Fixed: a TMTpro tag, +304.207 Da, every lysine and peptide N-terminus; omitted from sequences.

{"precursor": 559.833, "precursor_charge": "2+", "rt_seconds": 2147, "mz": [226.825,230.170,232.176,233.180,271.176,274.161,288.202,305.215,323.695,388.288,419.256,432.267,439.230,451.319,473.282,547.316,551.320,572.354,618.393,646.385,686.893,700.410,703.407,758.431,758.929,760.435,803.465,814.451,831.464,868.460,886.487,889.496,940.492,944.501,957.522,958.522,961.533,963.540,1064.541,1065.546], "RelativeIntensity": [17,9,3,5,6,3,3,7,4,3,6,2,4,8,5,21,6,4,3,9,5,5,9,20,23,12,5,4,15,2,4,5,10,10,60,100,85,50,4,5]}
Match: NQVGQLR, 99%
PTMs: only the fixed ones
Formula: C41[13C]7H84N14[15N]2O14
Bonds covered: 5 of 6
Protein's organism: Bdellovibrio bacteriovorus
Order not shown by the fragments: L6-R7
Matched peaks: 271.176 -> y_2-NH3; 288.202 -> y_2; 305.215 -> cleaved tag; 419.256 -> b_1; 473.282 -> y_4; 547.316 -> b_2; 551.320 -> parent-NH3++; 572.354 -> y_5; 618.393 -> a_3; 646.385 -> b_3; 700.410 -> y_6; 703.407 -> b_4; 803.465 -> a_5; 831.464 -> b_5

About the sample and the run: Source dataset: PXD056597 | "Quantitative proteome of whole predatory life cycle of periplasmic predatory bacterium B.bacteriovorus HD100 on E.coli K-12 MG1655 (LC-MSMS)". The sample under study is from Bdellovibrio bacteriovorus HD100. Sample details: strain: HD100 and K-12 MG1655; material: cell pellet; genotype: wild type; medium: Ca/HEPES buffer. Digested with trypsin. Run on Orbitrap Fusion Lumos.